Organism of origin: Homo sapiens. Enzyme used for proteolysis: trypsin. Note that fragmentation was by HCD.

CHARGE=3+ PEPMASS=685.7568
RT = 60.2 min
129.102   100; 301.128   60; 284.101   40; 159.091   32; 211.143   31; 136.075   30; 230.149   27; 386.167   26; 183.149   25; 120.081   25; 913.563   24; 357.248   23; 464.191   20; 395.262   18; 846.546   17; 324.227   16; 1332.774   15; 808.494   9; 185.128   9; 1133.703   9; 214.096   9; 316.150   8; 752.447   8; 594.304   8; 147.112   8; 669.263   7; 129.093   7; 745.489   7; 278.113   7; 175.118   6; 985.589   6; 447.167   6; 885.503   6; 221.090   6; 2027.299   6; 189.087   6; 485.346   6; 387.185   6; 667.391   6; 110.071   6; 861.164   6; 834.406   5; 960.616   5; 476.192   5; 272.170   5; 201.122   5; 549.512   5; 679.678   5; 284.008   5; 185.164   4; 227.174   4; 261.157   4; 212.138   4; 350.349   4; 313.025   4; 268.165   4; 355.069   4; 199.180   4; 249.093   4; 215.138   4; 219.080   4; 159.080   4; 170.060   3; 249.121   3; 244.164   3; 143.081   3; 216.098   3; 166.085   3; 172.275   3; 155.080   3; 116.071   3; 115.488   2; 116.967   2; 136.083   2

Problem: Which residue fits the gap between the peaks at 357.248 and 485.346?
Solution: A gap of 128.098 fits lysine (K), residue mass 128.095.

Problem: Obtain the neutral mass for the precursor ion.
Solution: Mass (neutral) 2054.249 Da, computed as (m/z − 1.00728) × 3.

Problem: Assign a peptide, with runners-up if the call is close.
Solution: TKPIIAVAQSSLTFIKPLK
Reliability: confident, 99%

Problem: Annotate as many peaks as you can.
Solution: 129.102 y1-H2O, 230.149 b2, 120.081 imm(F), 913.563 y17++, 357.248 y3, 395.262 int PIIA, 846.546 y7, 324.227 int PII, 1332.774 y12, 808.494 y15++, 1133.703 y10, 147.112 y1, 745.489 y6, 485.346 y4, 212.138 b2-H2O

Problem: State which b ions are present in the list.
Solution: b2.

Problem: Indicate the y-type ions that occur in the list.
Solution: y1, y3, y4, y6, y7, y10, y12, y15 and y17.

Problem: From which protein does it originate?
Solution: Abnormal spindle-like microcephaly-associated protein (ASPM, Q8IZT6), residues 656 to 674.